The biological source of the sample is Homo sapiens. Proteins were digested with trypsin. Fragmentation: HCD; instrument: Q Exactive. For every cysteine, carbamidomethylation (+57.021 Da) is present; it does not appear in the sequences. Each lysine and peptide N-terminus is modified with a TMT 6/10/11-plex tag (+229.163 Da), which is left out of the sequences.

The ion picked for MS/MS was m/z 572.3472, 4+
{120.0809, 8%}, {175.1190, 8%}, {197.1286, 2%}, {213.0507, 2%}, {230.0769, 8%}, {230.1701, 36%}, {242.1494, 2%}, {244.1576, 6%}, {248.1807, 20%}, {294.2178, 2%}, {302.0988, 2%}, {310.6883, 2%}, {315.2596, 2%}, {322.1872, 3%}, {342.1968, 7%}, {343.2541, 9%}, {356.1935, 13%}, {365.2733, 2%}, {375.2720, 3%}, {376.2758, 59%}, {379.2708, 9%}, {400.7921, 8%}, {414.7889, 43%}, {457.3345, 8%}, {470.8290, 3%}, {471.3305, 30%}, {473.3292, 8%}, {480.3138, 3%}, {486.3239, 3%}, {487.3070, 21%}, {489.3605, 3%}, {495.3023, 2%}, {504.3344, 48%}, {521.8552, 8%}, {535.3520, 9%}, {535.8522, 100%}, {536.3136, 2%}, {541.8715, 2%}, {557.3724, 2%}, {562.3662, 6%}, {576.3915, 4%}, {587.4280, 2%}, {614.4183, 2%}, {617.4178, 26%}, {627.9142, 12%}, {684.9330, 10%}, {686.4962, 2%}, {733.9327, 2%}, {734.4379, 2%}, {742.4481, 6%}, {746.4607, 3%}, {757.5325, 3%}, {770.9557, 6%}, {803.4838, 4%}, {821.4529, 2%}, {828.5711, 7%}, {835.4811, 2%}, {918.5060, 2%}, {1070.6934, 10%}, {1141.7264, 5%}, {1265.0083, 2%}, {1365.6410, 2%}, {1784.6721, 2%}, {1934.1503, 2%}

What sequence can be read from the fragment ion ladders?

For precursor m/z 572.3472 and charge 4+: neutral mass 2285.360 Da.

Starting from water plus a proton (19.018), the y series reads from the C-terminus:
y1 376.2758: +357.2580 = K(+229.16)
y2 504.3344: +128.0586 = Q
y3 617.4178: +113.0834 = L/I
y4 746.4607: +129.0429 = E
y5 803.4838: +57.0231 = G
y6 918.5060: +115.0222 = D
Subtracting the last y ion from MH+: 1367.86 = a gap, not read here

b series, reading in from the N-terminus, initial value a proton (1.007):
b1 587.4280: +586.4207 = K(+229.16) with the terminal +229.16
b2 686.4962: +99.0682 = V
b3 757.5325: +71.0363 = A
b4 828.5711: +71.0386 = A
b6 1070.6934: +242.1223 = possibly E + L/I (order not shown)
b7 1141.7264: +71.0330 = A

From b 1141.7264, y 918.5060 and the neutral mass: 227.14 = possibly A + R, or L/I + N, or Q + V (order not shown)

Result: KVAA[242.1223 Da]A[227.14 Da]DGELQK, incomplete where a mass is shown. Any L could be I.

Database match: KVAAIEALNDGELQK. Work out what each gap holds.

242.1223 = IE (calculated 242.127)
227.14 = LN (calculated 227.127)
Peptide mass: 2285.356 Da (calculated).

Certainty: high, 99%
Peak labels: 230.0769 is int(ND), 230.1701 is cleaved tag, 242.1494 is int(LQ), 244.1576 is y(2)-NH3++, 294.2178 is b(1)++, 302.0988 is int(DGE), 376.2758 is y(1)+, 379.2708 is b(3)++, 414.7889 is b(4)++, 471.3305 is b(5)++, 486.3239 is y(2)-H2O+, 487.3070 is y(2)-NH3+, 504.3344 is y(2)+, 535.8522 is b(6)++, 562.3662 is b(7)-H2O++, 587.4280 is b(1)+, 617.4178 is y(3)+, 627.9142 is b(8)++, 684.9330 is b(9)++, 686.4962 is b(2)+, 733.9327 is b(10)-NH3++, 734.4379 is b(10)-NH3++ isotope, 742.4481 is b(10)++, 746.4607 is y(4)+, 757.5325 is b(3)+, 770.9557 is b(11)++, 803.4838 is y(5)+, 828.5711 is b(4)+, 835.4811 is b(12)++, 918.5060 is y(6)+, 1070.6934 is b(6)+, 1141.7264 is b(7)+